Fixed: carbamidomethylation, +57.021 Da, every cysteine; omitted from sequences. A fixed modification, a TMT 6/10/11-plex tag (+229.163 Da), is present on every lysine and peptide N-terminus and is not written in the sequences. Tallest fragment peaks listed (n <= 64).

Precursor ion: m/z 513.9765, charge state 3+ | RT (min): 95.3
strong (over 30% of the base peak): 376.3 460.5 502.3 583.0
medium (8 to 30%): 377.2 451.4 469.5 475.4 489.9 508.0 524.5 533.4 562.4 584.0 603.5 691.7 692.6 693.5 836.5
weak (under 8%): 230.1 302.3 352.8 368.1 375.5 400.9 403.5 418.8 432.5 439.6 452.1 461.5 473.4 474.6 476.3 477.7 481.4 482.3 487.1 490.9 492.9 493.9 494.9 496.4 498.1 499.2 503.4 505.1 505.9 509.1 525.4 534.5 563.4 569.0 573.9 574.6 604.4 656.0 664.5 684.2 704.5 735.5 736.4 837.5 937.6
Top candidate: GYTLATTQVK, high, 99%
Modified residues: only the fixed ones
Formula: C64[13C]8H120N14[15N]2O20
Precursor error: +0.2 ppm
Share of listed intensity explained: 55%
Taxon: Homo sapiens
Observed mass: 1538.908 Da
Order taken from the database: G1-L4
Explained peaks:
583.0 b9^2
376.3 y1
460.5 b7-H2O^2
475.4 y2
533.4 b8^2
508.0 parent-H2O^3
524.5 b8-H2O^2
603.5 y3
836.5 b6
377.2 y1 iso1
469.5 b7^2
476.3 y2 iso1
418.8 b6^2
735.5 b5
604.4 y3 iso1
664.5 b4
837.5 b6 iso1
403.5 y5^2
704.5 y4
736.4 b5 iso1
937.6 b7

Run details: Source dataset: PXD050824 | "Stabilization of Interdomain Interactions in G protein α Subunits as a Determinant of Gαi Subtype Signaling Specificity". Sample species: Homo sapiens. Protease used: trypsin. MS/MS on Orbitrap Fusion, fragmentation by CID. Fragment tolerance: 0.5 m/z.